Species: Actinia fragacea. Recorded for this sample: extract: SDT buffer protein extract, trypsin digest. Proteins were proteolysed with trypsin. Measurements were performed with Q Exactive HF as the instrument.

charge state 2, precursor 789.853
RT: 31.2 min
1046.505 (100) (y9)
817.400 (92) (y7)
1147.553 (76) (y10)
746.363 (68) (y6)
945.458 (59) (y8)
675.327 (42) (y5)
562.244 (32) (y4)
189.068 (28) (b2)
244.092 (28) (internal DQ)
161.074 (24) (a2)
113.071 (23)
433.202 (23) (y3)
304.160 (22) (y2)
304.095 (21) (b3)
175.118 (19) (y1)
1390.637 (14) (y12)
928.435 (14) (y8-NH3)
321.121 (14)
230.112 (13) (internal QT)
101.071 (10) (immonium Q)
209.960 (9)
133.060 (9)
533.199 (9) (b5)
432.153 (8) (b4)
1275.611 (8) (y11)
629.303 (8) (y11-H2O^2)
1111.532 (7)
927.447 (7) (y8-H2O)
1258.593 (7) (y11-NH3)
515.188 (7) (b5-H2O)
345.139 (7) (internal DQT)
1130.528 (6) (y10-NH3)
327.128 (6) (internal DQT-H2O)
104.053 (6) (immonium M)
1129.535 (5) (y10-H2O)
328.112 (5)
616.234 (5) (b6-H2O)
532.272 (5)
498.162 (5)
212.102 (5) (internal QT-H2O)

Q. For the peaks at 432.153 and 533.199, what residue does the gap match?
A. gap=101.046; residue=threonine (T); residue mass=101.048

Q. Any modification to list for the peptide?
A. None to report.

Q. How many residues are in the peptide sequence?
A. Its length is 14 residues.

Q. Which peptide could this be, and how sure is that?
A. GMDQTTQAALEEER
Estimated probability: 99%

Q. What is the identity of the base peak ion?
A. m/z 1046.505 = y9; the last 9 residues (TQAALEEER), charge 1+.

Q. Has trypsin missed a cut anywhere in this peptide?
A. No.

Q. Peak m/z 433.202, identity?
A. m/z: 433.202 | Ion: y3 | Description: the last 3 residues (EER), charge 1+